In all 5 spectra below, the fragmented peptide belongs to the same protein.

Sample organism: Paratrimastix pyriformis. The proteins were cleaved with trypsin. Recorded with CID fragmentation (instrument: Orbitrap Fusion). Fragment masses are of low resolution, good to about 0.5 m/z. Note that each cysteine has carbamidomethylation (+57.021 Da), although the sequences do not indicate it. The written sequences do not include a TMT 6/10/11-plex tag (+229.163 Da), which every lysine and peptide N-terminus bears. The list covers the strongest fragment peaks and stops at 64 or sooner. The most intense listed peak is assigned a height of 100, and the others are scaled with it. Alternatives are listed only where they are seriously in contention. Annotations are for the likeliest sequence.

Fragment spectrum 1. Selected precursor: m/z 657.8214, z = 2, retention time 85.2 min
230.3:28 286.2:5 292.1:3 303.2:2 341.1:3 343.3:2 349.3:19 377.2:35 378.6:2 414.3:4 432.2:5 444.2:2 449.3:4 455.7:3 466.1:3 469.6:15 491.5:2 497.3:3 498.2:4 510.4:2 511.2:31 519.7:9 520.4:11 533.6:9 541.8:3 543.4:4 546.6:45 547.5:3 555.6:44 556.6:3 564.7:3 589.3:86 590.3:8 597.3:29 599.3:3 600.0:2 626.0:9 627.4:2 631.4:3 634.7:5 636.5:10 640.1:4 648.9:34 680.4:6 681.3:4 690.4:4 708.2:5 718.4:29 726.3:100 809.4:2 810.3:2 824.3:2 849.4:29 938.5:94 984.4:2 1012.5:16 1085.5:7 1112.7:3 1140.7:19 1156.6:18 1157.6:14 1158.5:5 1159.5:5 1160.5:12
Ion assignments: 303.2 y2, 597.3 y4, 726.3 y5, 938.5 y7, 469.6 y7++, 377.2 b1, 589.3 b3, 718.4 b4, 849.4 b5, 1012.5 b6, 1140.7 b7, 286.2 y2-NH3, 449.3 y3-NH3, 824.3 y6-NH3, 349.3 a1, 690.4 a4, 648.9 precursor-H2O++, 590.3 b3 isotope
Proposed peptide: FPDEMYQR, 99%

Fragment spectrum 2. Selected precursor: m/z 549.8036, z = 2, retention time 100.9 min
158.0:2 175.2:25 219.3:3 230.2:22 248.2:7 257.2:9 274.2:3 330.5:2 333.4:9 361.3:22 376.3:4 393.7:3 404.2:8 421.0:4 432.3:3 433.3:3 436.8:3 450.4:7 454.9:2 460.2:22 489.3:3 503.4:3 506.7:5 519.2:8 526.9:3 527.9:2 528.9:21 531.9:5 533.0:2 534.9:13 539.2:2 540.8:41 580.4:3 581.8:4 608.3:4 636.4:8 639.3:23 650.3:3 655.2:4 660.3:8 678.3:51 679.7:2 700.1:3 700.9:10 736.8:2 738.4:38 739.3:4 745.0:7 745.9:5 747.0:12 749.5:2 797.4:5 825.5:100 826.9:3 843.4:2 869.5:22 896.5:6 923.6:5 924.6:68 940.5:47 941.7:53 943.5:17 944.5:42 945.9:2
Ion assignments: 175.2 y1, 274.2 y2, 639.3 y5, 738.4 y6, 361.3 b1, 460.2 b2, 678.3 b4, 825.5 b5, 924.6 b6, 257.2 y2-NH3, 404.2 y3-NH3, 660.3 b4-H2O, 333.4 a1, 432.3 a2, 519.2 a3, 650.3 a4, 797.4 a5, 896.5 a6, 540.8 precursor-H2O++, 739.3 y6 isotope
Proposed peptide: MVSMFVR, 95%

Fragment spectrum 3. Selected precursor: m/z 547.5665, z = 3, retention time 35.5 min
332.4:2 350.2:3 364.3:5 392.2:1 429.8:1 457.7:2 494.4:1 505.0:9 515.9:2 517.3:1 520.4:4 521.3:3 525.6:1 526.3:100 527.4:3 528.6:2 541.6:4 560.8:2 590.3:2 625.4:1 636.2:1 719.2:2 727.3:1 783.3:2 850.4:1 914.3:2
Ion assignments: 636.2 y5, 783.3 y6, 914.3 y7, 457.7 y7++, 526.3 y8++, 364.3 b4++, 541.6 precursor-H2O+++
Proposed peptide: NM(+15.99)VHMM(+15.99)DECGR, 95%

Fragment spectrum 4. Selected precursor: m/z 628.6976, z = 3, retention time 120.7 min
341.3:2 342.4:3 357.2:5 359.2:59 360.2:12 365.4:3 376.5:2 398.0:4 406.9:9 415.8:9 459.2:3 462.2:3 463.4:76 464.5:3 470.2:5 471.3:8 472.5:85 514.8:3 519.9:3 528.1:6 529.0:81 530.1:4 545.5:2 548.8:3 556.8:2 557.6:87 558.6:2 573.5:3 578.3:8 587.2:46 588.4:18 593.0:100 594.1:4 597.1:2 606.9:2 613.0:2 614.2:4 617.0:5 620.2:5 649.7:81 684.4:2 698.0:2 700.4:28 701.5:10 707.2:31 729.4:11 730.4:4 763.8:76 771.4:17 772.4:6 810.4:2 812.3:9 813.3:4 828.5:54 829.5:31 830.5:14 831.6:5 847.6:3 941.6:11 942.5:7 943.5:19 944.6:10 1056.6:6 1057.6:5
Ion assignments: 359.2 y3, 587.2 y5, 700.4 y6, 771.4 y7, 828.5 y8, 941.6 y9, 471.3 y9++, 578.3 y11++, 729.4 b5, 415.8 b6++, 943.5 b7, 1056.6 b8, 529.0 b8++, 557.6 b9++, 593.0 b10++, 649.7 b11++, 707.2 b12++, 763.8 b13++, 341.3 y3-H2O, 810.4 y8-H2O, 812.3 b14++ or b6-H2O, 360.2 y3 isotope, 588.4 y5 isotope, 701.5 y6 isotope, 730.4 b5 isotope, 772.4 y7 isotope, 829.5 y8 isotope, 942.5 y9 isotope, 944.6 b7 isotope, 1057.6 b8 isotope
Proposed peptide: TQNGVTIIGAIDLPSR, 99%

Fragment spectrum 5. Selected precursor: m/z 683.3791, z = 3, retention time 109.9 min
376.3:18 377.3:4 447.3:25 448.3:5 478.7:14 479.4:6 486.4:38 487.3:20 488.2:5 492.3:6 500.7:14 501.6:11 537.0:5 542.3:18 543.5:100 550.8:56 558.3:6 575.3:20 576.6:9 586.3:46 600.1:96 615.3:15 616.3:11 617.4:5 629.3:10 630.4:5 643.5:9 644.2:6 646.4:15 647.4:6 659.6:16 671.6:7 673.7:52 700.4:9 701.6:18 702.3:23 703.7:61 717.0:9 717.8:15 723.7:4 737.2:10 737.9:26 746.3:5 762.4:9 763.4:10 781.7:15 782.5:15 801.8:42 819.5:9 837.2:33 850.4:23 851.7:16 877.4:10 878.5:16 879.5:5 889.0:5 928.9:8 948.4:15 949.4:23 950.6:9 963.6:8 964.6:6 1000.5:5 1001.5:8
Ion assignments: 376.3 y1, 447.3 y2, 575.3 y3, 646.4 y4, 703.7 y5, 850.4 y6, 963.6 y7, 615.3 y9++, 819.5 b5, 478.7 b6++, 543.5 b7++, 600.1 b8++, 673.7 b9++, 801.8 b12++, 837.2 b13++, 629.3 y4-NH3, 448.3 y2 isotope, 630.4 y4-NH3 isotope, 647.4 y4 isotope, 964.6 y7 isotope
Proposed peptide: FIEAEHELFGAQAK, 99%

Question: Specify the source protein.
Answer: NAD(P) transhydrogenase, mitochondrial (PAPYR_8461, B0F474).

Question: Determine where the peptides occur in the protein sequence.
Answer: FPDEMYQR (579-586), FIEAEHELFGAQAK (775-788), TQNGVTIIGAIDLPSR (844-859), NMVHMMDECGR (871-881), MVSMFVR (1130-1136).

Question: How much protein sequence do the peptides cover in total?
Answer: The peptides include 56 of the 1151 residues of the protein (5%).